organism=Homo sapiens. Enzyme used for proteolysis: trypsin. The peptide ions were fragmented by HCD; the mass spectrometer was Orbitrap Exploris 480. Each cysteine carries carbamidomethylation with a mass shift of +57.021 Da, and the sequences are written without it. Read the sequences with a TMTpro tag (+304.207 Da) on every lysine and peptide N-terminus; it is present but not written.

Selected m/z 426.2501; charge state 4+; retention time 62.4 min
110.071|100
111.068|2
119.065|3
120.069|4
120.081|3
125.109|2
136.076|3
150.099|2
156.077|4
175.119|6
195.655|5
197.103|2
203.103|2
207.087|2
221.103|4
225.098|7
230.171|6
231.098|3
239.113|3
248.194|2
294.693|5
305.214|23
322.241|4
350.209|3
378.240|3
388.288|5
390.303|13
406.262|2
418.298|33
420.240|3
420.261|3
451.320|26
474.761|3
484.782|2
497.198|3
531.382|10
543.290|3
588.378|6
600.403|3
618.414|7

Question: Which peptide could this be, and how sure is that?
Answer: ILSHTEEHK
How sure: 0.99

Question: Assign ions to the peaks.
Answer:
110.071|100 imm H
111.068|2 unknown
119.065|3 unknown
120.069|4 unknown
120.081|3 unknown
125.109|2 unknown
136.076|3 unknown
150.099|2 unknown
156.077|4 unknown
175.119|6 unknown
195.655|5 unknown
197.103|2 int. SH-CO
203.103|2 int. TE-CO
207.087|2 int. SH-H2O
221.103|4 int. HT-H2O
225.098|7 int. SH
230.171|6 unknown
231.098|3 int. TE
239.113|3 int. HT
248.194|2 unknown
294.693|5 y2^2+
305.214|23 tag ion
322.241|4 unknown
350.209|3 y3-H2O^2+
378.240|3 b4^2+
388.288|5 unknown
390.303|13 a1
406.262|2 unknown
418.298|33 b1
420.240|3 unknown
420.261|3 unknown
451.320|26 y1
474.761|3 unknown
484.782|2 unknown
497.198|3 int. HTEE
531.382|10 b2
543.290|3 unknown
588.378|6 y2
600.403|3 b3-H2O
618.414|7 b3

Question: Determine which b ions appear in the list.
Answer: b1, b2, b3 and b4.

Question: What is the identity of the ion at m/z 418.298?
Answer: m/z: 418.298 | Ion: b1 | Description: the first residue (I), charge 1+

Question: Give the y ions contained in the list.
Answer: y1 and y2.